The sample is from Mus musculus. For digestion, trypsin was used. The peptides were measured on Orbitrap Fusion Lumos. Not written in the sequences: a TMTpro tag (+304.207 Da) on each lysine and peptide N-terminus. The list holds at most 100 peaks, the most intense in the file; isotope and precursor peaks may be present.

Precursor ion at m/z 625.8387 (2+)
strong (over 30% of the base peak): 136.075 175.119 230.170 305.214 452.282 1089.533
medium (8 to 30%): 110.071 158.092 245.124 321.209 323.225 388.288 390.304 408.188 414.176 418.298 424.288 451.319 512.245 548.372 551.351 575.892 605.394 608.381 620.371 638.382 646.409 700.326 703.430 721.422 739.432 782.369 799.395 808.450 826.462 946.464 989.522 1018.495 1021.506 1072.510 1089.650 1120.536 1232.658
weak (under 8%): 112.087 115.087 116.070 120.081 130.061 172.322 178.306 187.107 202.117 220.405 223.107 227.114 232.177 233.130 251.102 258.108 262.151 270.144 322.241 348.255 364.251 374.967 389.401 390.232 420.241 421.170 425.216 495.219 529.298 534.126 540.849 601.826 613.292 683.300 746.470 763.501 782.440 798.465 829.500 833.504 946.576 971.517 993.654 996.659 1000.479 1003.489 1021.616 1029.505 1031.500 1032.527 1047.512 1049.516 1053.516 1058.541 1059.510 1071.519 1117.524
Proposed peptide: FVSTSYSR, 0.99
Modifications: only the fixed ones
Error: +0.1 ppm
Explained intensity: 42%
Bond coverage: 7 of 7
Organism: Mus musculus
Peak assignments: 175.119 is y1, 452.282 is b1, 136.075 is immonium Y, 305.214 is whole tag, 551.351 is b2, 799.395 is y7, 826.462 is b5, 245.124 is y2-NH3, 700.326 is y6, 808.450 is b5-H2O, 721.422 is b4-H2O, 158.092 is y1-NH3, 512.245 is y4, 739.432 is b4, 638.382 is b3, 424.288 is a1, 408.188 is y3-NH3, 782.369 is y7-NH3, 620.371 is b3-H2O, 989.522 is b6, 613.292 is y5, 112.087 is immonium R-NH3, 262.151 is y2, 798.465 is a5, 971.517 is b6-H2O, 120.081 is immonium F, 425.216 is y3, 683.300 is y6-NH3, 495.219 is y4-NH3, 1058.541 is b7-H2O